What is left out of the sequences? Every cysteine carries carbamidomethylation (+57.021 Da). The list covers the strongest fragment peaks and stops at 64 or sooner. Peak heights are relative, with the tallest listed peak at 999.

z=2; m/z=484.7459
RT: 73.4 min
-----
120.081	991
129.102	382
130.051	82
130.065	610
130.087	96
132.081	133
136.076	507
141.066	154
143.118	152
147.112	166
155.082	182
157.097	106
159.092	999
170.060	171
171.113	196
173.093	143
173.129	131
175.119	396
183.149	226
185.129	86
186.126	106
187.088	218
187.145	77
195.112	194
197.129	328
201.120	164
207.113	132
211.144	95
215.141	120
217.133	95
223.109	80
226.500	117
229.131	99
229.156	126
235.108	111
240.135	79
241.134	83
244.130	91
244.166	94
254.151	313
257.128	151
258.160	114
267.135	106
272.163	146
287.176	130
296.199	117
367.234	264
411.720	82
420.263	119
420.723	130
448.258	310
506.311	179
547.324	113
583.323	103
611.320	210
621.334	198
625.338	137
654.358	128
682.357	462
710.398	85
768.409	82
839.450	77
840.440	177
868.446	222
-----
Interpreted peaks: 175.12 y1, 506.31 y4, 621.33 y5, 768.41 y6, 839.45 y7, 229.13 y2-NH3, 173.09 a2, 120.08 imm. F
Call: EAFDFLAR, confident
PTMs: none
Chemical formula: C45H65N11O13
Error: +0.9 ppm
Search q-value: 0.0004
Neutral mass: 967.477 Da
Stretches of unproven order: F5-A7

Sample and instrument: This one is from Sporothrix sp. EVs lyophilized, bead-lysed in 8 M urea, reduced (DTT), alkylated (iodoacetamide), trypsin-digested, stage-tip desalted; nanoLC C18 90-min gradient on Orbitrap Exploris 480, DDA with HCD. Proteolysis was carried out with trypsin. MS instrument: Orbitrap Exploris 480 | fragmentation: HCD.